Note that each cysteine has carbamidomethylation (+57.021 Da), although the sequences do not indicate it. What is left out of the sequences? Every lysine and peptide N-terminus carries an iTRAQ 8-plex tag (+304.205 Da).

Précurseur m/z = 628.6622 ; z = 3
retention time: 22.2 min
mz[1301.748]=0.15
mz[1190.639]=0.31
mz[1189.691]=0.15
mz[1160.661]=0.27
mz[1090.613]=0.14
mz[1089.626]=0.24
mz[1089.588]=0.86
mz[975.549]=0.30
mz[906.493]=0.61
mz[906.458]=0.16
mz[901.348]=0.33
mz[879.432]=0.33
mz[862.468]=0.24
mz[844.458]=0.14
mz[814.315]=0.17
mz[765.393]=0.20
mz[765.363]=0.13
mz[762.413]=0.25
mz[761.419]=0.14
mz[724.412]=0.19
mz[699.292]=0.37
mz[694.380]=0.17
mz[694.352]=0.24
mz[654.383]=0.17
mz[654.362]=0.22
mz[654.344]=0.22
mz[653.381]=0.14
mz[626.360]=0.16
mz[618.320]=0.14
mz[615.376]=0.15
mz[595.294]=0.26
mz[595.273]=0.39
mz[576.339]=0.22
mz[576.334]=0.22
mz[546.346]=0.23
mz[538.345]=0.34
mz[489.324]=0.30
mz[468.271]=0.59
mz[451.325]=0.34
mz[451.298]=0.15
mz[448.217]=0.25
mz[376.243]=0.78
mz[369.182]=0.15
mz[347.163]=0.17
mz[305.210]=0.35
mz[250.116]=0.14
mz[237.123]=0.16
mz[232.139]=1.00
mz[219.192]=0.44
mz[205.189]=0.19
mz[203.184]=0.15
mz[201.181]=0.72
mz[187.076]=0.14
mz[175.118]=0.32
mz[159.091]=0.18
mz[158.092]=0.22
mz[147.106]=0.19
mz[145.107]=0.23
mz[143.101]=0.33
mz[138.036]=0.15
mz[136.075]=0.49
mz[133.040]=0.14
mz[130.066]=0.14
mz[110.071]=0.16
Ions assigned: [(175.118, "y1 +R"), (232.139, "y2 +G"), (347.163, "y3 +N[Deamidated]"), (448.217, "y4 +T"), (595.294, "y5 +F"), (694.352, "y6 +V"), (765.393, "y7 +A"), (879.432, "y8 +N"), (376.243, "b1 +A"), (489.324, "b2 +L"), (546.346, "b3 +G"), (906.493, "b7"), (1190.639, "b10 +VNA"), (158.092, "y1-NH3"), (615.376, "b4-H2O"), (305.210, "tag ion")]
Peptide call: ALGSESGVNAVFTN[Deamidated]GR
ID confidence: confident, 99%
Mods: deamidation on N14; Elemental formula: C73[13C]7H130N23[15N]O28; Bond coverage: 12 of 15; Observed mass: 1882.965 Da; Residues whose order the peaks leave open: S4-G7

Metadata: The sample was taken from Arachis hypogaea. Sample details: run type: fraction series; material: shell; extract: high-pH reversed-phase peptide fraction; itraq channels: mixed treatment conditions. The proteins had been digested by trypsin. Measured on TripleTOF 5600.